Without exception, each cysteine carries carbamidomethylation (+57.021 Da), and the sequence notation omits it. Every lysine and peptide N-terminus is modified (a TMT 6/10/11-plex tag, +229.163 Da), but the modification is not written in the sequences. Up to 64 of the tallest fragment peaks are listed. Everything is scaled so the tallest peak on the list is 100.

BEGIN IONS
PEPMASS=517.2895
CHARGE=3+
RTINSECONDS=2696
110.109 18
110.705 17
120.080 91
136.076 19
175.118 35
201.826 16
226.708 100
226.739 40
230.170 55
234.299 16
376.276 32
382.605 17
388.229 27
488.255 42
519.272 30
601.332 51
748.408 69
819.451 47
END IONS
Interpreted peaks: [(175.118, "y1 +R"), (388.229, "y4 +VGG"), (519.272, "y5 +M"), (488.255, "b2 +EE"), (601.332, "b3 +I"), (748.408, "b4 +F"), (819.451, "b5 +A"), (120.080, "immonium F"), (230.170, "whole tag")]
Match: EEIFAVIMVGGR
ID confidence: very strong, 99%
Modifications: only the fixed ones | Chemical formula: C67[13C]4H117N16[15N]O19S | Calculated mass: 1548.8537 Da | Precursor mass error: -4.5 ppm | Matched intensity: 62% | Bond coverage: 7 of 11 | Observed mass: 1548.847 Da

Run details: Organism of origin: Arabidopsis thaliana. Recorded for this sample: material: whole seedlings. The proteins were cleaved with trypsin. Spectra from Q Exactive, fragmentation method HCD.